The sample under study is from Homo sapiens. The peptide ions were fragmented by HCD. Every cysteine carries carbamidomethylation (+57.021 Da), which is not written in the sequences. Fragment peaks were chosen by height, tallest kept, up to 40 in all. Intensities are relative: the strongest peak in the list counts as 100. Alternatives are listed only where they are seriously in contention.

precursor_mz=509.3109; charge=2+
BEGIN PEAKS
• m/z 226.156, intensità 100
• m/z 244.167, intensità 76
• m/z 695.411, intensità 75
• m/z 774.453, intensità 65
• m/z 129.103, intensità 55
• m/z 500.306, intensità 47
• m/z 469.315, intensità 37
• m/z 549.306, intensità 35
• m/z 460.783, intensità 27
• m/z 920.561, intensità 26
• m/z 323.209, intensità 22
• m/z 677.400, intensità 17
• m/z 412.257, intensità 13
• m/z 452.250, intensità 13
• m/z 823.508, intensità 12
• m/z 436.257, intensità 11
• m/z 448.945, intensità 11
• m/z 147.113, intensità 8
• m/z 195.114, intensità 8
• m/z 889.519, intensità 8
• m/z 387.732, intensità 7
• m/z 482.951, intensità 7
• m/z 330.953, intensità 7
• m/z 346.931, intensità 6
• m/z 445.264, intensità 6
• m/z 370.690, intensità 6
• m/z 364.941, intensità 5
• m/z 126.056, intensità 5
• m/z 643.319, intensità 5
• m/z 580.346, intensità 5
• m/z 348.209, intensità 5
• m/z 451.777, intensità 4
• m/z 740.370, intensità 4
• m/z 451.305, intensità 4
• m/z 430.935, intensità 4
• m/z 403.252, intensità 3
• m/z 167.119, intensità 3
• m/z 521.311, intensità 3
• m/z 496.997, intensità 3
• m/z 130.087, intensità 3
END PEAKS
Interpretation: PPKPEPKPK - 99%
Elemental formula: C48H80N12O12
Calculated mass: 1016.6019 Da
Precursor error: +5.3 ppm
Bond coverage: 6 of 8
Protein match: Non-histone chromosomal protein HMG-17 (HMGN2, P05204)
Location: 34-42
Organism: Homo sapiens
Marked peaks: y1+ 147.113, y2+ 244.167, y4+ 469.315, y6+ 695.411, y6++ 348.209, y7+ 823.508, y7++ 412.257, y8+ 920.561, y8++ 460.783, b2+ 195.114, b3+ 323.209, b5+ 549.306, b7+ 774.453, b7++ 387.732, b8++ 436.257, y1-H2O+ 129.103, y1-NH3+ 130.087, y2-H2O+ 226.156, y4-H2O+ 451.305, y5-H2O+ 580.346, y6-H2O+ 677.400, y7-H2O++ 403.252, y8-H2O++ 451.777, a2+ 167.119, a5+ 521.311, p-H2O++ 500.306, PKPE internal 452.250